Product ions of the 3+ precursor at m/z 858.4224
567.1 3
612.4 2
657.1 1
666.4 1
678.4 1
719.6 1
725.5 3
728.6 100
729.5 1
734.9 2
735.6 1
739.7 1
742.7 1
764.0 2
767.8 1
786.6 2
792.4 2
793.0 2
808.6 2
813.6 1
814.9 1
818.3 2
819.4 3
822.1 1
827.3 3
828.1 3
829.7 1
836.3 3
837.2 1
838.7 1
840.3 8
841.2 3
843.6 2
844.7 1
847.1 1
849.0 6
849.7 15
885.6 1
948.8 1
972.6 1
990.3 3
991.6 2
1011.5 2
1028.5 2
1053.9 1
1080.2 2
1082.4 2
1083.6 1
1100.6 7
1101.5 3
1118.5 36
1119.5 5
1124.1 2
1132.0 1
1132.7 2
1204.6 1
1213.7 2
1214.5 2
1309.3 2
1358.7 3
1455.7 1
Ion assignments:
| m/z | ion |
|---|---|
| 567.1 | y11(2+) |
| 1358.7 | y13 +PE |
| 728.6 | y14(2+) +P |
| 792.4 | y15(2+) +Q |
| 828.1 | y16(2+) +A |
| 990.3 | b9 |
| 1118.5 | b10 +Q |
| 1100.6 | b10-18 |
| 1119.5 | b10 isotope |
Likeliest peptide: ITTVNM(ox)QDAQPPEPVQAAFSDAVK - probable
Theoretical neutral mass: 2572.2479 Da | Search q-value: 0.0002 | Measured neutral mass: 2572.245 Da | Order not fixed by the main ion series: I1-D8, P12-E13, P14-K24

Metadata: Organisms in this study: Bathymodiolus thermophilus and Bathymodiolus azoricus. Recorded for this sample: material: gill tissue. The digest was prepared with trypsin. Low-resolution MS/MS; allow 0.5 m/z on fragment masses.